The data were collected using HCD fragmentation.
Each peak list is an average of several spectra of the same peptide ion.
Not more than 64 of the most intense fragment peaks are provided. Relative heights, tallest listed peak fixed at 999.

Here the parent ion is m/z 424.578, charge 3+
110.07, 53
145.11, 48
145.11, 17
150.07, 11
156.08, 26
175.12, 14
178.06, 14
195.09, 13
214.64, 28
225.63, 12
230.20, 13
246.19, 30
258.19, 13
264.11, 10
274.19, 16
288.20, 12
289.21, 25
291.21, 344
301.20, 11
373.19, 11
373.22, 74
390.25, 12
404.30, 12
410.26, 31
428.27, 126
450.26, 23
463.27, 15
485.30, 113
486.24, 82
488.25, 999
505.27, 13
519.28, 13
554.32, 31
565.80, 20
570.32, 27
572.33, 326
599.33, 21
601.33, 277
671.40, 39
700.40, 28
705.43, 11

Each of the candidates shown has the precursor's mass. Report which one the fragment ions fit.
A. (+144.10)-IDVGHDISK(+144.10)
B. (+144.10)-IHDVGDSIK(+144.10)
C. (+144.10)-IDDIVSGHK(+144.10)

C ((+144.10)-IDDIVSGHK(+144.10)).

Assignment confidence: secure
Assignments:
291.21 → y1
428.27 → y2
214.64 → y2++
485.30 → y3
572.33 → y4
671.40 → y5
450.26 → y7++
258.19 → b1
373.22 → b2
488.25 → b3
601.33 → b4
700.40 → b5
274.19 → y1-NH3
410.26 → y2-H2O
554.32 → y4-H2O
230.20 → a1
195.09 → GH internal
110.07 → imm. H
145.11 → whole tag